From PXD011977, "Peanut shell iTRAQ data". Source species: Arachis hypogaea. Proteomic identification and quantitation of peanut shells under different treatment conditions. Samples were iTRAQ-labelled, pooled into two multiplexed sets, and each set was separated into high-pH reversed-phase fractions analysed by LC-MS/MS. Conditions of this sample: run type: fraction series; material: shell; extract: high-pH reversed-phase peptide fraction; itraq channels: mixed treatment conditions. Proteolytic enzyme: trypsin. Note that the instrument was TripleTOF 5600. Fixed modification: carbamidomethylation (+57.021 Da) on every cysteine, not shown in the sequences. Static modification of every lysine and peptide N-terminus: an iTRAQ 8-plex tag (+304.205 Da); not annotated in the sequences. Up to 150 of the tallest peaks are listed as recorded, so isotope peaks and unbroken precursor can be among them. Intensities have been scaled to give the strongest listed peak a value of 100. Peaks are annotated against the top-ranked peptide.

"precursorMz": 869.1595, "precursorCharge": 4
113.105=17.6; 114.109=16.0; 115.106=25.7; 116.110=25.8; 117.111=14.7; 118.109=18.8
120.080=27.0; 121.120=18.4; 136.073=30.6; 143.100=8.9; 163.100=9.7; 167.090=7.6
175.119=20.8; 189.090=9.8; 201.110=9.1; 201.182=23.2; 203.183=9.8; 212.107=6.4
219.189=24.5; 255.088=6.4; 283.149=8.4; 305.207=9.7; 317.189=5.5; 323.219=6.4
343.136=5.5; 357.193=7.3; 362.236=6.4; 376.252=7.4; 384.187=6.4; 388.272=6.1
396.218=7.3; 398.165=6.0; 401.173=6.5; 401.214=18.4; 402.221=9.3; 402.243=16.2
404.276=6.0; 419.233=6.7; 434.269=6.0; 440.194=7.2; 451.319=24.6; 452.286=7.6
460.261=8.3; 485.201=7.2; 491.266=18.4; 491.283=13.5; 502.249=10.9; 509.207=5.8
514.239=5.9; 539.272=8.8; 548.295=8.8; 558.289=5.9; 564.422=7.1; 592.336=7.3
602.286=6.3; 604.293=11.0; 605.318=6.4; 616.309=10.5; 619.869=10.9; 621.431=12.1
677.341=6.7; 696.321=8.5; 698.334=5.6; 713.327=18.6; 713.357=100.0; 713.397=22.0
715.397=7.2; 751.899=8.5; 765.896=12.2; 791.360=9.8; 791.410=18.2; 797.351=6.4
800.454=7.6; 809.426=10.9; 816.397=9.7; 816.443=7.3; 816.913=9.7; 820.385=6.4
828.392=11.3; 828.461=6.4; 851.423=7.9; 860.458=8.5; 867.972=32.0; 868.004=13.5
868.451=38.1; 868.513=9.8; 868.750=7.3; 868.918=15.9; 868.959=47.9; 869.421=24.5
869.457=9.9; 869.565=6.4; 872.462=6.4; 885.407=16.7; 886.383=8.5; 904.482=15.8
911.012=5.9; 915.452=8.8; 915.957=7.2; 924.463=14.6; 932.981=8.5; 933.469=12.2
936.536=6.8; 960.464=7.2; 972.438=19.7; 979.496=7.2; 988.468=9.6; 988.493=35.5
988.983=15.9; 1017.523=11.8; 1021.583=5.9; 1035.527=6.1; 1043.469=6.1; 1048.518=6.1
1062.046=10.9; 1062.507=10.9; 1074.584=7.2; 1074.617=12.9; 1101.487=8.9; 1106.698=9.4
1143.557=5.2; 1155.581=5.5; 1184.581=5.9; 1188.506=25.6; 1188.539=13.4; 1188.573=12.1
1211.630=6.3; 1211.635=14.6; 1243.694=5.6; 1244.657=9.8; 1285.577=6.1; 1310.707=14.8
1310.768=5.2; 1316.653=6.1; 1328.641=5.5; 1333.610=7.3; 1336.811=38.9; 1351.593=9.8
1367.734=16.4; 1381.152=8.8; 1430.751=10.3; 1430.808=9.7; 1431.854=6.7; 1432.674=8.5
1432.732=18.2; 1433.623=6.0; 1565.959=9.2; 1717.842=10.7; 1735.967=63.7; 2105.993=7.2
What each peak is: tag reporter (113.105), tag reporter (114.109), tag reporter (115.106), tag reporter (116.110), tag reporter (117.111), tag reporter (118.109), tag reporter (121.120), immonium Y (136.073), y1 (175.119), y3^2 (201.110), b1 (362.236), y3-NH3 (384.187), y3 (401.214), y3 M+1 (402.221), b2 (491.283), b3 (548.295), y5 (616.309), b4 (677.341), y6-NH3 (696.321), y6 (713.357), b12^2 (765.896), b13^2 (809.426), y7 (828.392), b14-NH3^2 (851.423), y8 (885.407), b6 (904.482), b15-H2O^2 (915.452), b15-H2O^2 M+1 (915.957), b15^2 (924.463), y9 (972.438), b16-H2O^2 (979.496), b16^2 (988.493), b17^2 (1062.046), b8 (1074.584), y10 (1101.487), b18^2 (1143.557), y11 (1188.506), b9 (1211.635), y23^2 (1285.577), b10 (1310.707), y24-NH3^2 (1333.610), y12 (1351.593), b11 (1367.734), b23^2 (1381.152), b17-NH3 (2105.993)
Peptide call: GEGENLLGHVGYSTEQFYSESGDPNTPER 99%
Modifications: only the fixed ones
Chemical formula: C142[13C]7H221N40[15N]O55
Matched intensity: 37%
Bond coverage: 23 of 28
Species: Arachis hypogaea
Order taken from the database: N5-L6, L7-G8, T14-E15, N25-T26, P27-E28